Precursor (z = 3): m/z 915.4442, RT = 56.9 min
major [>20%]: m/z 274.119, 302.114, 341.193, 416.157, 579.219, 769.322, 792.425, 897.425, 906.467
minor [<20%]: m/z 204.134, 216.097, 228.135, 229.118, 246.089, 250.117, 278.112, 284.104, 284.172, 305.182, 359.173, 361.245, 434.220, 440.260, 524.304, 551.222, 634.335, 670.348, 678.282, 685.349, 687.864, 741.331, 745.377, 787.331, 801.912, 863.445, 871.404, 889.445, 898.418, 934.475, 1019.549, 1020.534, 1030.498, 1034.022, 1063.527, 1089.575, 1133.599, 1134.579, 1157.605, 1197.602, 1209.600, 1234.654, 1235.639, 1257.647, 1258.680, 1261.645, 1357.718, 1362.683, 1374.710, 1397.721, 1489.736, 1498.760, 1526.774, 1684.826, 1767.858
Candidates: {"DWNYVGNKPTATYTNLNPGNYTLK": 0.90}
PTMs: none
Chemical formula: C124H182N32O39
Theoretical neutral mass: 2743.3242 Da
Precursor error: -4.9 ppm
Share of listed intensity explained: 48%
Backbone bonds with an ion: 14 of 23
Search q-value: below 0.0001
Precursor neutral mass: 2743.311 Da
Order taken from the database: D1-W2, G6-K8, P9-A11, P18-N20, T22-K24
Peaks accounted for:
m/z 216.097: int(TN)
m/z 228.135: int(NL)
m/z 250.117: int(NY-CO)
m/z 274.119: a2
m/z 278.112: int(NY)
m/z 284.104: b2-H2O
m/z 302.114: b2
m/z 361.245: y3
m/z 416.157: b3
m/z 524.304: y4
m/z 551.222: a4
m/z 579.219: b4
m/z 678.282: b5
m/z 792.425: y7
m/z 889.445: y8-NH3
m/z 906.467: y8
m/z 1019.549: y9
m/z 1034.022: y19²⁺
m/z 1133.599: y10
m/z 1234.654: y11
m/z 1397.721: y12
m/z 1498.760: y13
m/z 1767.858: y16

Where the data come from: Species of origin: Maribacter sp. MAR_2009_72. Experimental condition: strain: MAR_2009_72 (DSM 29384); material: cells; medium: HaHa_100V with 0.3 g/L casamino acids; treatment: galactose; dose: 2 g/L; time: harvest at OD600 0.25. The digestion used trypsin. How were the spectra acquired? On Q Exactive HF, using HCD.